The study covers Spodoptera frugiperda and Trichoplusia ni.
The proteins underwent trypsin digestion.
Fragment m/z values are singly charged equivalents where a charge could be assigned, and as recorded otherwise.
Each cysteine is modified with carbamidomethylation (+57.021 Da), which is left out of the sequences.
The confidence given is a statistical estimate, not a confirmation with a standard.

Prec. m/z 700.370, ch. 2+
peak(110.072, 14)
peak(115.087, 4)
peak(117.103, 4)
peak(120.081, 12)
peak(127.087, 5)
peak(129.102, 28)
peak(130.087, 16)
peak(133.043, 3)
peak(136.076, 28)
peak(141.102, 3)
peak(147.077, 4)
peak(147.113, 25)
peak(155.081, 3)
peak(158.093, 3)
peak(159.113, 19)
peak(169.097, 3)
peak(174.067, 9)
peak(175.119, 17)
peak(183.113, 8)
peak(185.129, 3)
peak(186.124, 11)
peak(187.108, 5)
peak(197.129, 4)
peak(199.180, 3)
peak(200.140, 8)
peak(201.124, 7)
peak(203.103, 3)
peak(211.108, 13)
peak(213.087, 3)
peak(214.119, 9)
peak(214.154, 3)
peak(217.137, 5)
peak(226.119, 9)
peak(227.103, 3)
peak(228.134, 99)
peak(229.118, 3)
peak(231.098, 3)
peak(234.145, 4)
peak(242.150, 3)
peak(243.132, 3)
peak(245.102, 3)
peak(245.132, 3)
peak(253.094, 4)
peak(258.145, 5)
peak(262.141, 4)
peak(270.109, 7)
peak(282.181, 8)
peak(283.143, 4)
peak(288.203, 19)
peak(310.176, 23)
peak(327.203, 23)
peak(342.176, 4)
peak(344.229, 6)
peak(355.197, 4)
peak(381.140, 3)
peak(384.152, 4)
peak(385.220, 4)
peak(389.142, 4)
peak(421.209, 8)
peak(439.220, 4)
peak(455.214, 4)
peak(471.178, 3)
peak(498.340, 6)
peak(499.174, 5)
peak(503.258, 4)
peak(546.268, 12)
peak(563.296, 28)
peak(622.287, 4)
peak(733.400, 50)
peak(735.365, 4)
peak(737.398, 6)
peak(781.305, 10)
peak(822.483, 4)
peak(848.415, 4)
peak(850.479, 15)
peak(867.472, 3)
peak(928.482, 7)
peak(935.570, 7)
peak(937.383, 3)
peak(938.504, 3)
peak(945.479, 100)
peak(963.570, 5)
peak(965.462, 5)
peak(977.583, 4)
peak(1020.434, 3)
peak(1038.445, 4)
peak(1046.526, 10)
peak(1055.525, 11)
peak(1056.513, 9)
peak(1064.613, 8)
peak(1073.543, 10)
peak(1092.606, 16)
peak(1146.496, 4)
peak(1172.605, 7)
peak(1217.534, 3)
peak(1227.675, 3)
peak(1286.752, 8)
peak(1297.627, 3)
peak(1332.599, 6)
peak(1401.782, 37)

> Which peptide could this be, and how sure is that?
1. INVQPDGLPQYR (confidence 99%)

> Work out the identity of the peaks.
m/z 945.479: y8
m/z 228.134: b2
m/z 733.400: y6
m/z 563.296: y4
m/z 136.076: immonium Y
m/z 310.176: b3-NH3
m/z 327.203: b3
m/z 175.119: y1
m/z 211.108: b2-NH3
m/z 546.268: y4-NH3
m/z 1055.525: y9-H2O
m/z 186.124: internal NV-CO
m/z 1073.543: y9
m/z 214.119: internal NV
m/z 1056.513: y9-NH3
m/z 226.119: internal QP
m/z 200.140: a2
m/z 1172.605: y10
m/z 270.109: internal PDG
m/z 342.176: internal NVQ
m/z 213.087: internal PD
m/z 158.093: y1-NH3

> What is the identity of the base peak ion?
m/z 945.479 is due to y8, that is, the last 8 residues (PDGLPQYR), charge 1+.